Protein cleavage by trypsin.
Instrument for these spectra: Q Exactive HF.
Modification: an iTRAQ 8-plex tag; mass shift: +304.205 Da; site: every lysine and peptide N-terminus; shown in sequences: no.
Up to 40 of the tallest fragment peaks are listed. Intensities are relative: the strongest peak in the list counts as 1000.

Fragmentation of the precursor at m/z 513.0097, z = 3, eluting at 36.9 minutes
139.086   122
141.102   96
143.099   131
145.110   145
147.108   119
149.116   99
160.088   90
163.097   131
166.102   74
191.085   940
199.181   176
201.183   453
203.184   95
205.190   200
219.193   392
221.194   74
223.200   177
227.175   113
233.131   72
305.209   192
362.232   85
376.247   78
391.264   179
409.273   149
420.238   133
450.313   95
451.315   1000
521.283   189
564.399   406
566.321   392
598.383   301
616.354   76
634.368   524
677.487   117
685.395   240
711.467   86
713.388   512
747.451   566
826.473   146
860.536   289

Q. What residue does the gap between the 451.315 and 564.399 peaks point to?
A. The observed gap, 113.084, agrees with the residue mass of leucine or isoleucine (L/I), 113.084.

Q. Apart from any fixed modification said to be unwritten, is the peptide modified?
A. No reportable modification.

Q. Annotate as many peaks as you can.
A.
ion	m/z
whole tag	305.209
b1	420.238
y1	451.315
b2	521.283
y2	564.399
b3-18	616.354
b3	634.368
y3	677.487
b4	747.451
b5	860.536

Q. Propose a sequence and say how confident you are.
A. DTLLLLLK (confident)
Likely co-fragmented peptide: GFGFILFK (3+), giving b3 566.321, y2 598.383, y3 711.467, b4 713.388, b5 826.473